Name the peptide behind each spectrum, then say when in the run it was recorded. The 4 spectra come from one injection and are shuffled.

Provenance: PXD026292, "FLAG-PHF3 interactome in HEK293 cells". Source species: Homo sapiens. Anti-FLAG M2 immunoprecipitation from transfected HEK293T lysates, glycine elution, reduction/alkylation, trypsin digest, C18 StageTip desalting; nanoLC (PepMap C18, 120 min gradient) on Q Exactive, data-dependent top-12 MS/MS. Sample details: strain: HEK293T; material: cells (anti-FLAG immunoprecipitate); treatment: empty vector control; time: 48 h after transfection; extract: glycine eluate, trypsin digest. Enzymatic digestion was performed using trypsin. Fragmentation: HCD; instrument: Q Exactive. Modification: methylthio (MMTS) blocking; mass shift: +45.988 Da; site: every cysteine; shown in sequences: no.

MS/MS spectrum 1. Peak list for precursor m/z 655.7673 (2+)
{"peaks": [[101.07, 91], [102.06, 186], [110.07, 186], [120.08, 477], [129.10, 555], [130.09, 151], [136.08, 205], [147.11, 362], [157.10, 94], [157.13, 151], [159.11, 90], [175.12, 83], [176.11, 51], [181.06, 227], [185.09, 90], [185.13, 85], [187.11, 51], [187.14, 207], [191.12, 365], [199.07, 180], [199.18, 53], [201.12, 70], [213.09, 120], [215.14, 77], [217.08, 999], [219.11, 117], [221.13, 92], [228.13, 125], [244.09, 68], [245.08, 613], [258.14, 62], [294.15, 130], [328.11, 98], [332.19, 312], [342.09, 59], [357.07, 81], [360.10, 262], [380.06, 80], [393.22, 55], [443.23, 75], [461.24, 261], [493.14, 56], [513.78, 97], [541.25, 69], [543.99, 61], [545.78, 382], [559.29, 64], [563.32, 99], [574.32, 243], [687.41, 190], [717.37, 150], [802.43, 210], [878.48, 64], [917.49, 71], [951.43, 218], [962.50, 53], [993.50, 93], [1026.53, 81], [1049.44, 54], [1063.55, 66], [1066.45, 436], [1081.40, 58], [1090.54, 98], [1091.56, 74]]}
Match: DEDCDLLEGQK [high, 99%]
Ion assignments: y(1) +K 147.11, y(3) +GQ 332.19, y(4) +E 461.24, y(5) +L 574.32, y(6) +L 687.41, y(7) +D 802.43, y(8) +C 951.43, y(9) +D 1066.45, b(2) +DE 245.08, b(3) +D 360.10, y(1)-H2O 129.10, y(1)-NH3 130.09, y(2)-NH3 258.14, y(4)-H2O 443.23, b(3)-H2O 342.09, a(2) 217.08, internal-DCD 380.06, internal-DCDL 493.14, imm Q 101.07, imm E 102.06
Retention time: 119.3 min

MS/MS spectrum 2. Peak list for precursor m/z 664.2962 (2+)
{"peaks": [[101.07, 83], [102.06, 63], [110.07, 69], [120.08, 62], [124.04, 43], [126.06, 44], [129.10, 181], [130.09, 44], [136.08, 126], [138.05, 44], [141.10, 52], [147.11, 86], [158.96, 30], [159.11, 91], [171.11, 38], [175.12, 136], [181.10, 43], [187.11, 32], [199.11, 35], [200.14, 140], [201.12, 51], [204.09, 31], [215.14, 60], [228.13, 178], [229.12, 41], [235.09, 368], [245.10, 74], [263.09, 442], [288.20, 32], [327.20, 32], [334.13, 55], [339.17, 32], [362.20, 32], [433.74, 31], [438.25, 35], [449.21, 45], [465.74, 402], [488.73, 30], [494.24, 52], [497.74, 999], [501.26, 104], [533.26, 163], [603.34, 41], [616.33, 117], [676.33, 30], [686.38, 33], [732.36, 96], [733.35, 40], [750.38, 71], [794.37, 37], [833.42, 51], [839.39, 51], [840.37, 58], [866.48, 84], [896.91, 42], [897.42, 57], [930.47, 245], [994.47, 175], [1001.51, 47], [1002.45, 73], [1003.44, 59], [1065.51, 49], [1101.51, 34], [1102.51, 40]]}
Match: CLAPM[+15.9949]M[+15.9949]SEVIR [high, 99%]
Ion assignments: y(1) +R 175.12, y(2) +I 288.20, y(5) +SEV 603.34, y(6) +M[+15.9949] 750.38, y(7) +M[+15.9949] 897.42, y(7) 2+ 449.21, y(8) +P 994.47, y(8) 2+ 497.74, y(9) +A 1065.51, y(9) 2+ 533.26, b(2) +CL 263.09, b(3) +A 334.13, y(6)-NH3 733.35, y(7)-CH4SO 833.42, y(8)-CH4SO 930.47, y(8)-CH4SO 2+ 465.74, y(8)-H2O 2+ 488.73, y(9)-CH4SO 1001.51, y(9)-CH4SO 2+ 501.26, a(2) 235.09, internal-EV-CO 201.12, internal-EV 229.12, internal-PM[+15.9949] 245.10, imm E 102.06
Retention time: 81.6 min

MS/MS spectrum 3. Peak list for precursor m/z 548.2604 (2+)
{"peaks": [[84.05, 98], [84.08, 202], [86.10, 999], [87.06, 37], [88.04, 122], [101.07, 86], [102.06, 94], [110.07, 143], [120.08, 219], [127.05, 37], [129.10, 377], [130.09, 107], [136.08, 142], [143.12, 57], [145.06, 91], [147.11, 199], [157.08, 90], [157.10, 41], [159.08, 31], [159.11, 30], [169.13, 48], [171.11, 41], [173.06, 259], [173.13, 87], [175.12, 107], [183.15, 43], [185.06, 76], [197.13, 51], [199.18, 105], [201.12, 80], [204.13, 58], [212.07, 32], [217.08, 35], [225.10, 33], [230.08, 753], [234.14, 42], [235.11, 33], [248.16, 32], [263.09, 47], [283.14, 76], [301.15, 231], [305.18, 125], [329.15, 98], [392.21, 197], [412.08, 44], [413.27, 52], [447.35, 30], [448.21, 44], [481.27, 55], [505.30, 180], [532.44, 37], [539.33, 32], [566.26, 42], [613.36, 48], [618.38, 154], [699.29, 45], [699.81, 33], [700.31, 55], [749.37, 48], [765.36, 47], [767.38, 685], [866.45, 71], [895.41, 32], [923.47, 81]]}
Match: DGGVCLLSGTK [high, 99%]
Ion assignments: y(1) +K 147.11, y(2) +T 248.16, y(3) +G 305.18, y(4) +S 392.21, y(5) +L 505.30, y(6) +L 618.38, y(7) +C 767.38, y(8) +V 866.45, y(9) +G 923.47, b(2) +DG 173.06, b(3) +G 230.08, b(4) +V 329.15, y(1)-H2O 129.10, y(1)-NH3 130.09, y(7)-H2O 749.37, b(3)-H2O 212.07, a(1) 88.04, a(2) 145.06, a(4) 301.15, internal-GV 157.10, internal-GT 159.08, internal-LS-CO 173.13, internal-LS 201.12, internal-CL 263.09, imm K-NH3 84.08, imm L/I 86.10
Retention time: 110.1 min

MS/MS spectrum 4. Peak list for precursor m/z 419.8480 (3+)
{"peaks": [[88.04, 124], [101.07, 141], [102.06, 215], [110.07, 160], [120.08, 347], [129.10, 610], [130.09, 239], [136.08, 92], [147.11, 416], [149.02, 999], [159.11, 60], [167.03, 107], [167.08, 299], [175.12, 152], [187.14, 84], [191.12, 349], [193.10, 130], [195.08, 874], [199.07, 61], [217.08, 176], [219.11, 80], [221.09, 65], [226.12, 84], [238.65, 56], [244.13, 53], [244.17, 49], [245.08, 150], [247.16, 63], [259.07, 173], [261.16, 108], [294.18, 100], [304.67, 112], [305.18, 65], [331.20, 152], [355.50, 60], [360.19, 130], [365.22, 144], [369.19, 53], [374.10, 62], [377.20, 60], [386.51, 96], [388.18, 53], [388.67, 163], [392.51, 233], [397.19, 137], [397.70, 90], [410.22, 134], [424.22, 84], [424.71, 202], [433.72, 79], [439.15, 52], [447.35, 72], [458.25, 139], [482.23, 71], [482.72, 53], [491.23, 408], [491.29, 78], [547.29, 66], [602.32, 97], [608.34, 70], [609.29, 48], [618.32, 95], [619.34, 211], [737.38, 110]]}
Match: EM[+15.9949]DEEDKAFK [high, 99%]
Ion assignments: y(1) +K 147.11, y(2) +F 294.18, y(3) +A 365.22, y(4) 2+ +K 247.16, y(5) +D 608.34, y(5) 2+ 304.67, y(6) +E 737.38, y(6) 2+ 369.19, y(7) 2+ +E 433.72, y(8) 2+ +D 491.23, y(1)-H2O 129.10, y(1)-NH3 130.09, y(4)-NH3 2+ 238.65, y(6)-H2O 2+ 360.19, y(7)-H2O 2+ 424.71, y(8)-H2O 2+ 482.23, y(8)-NH3 2+ 482.72, b(2)-H2O 259.07, b(3)-H2O 374.10, a(1) 102.06, imm D 88.04, imm F 120.08
Retention time: 33.4 min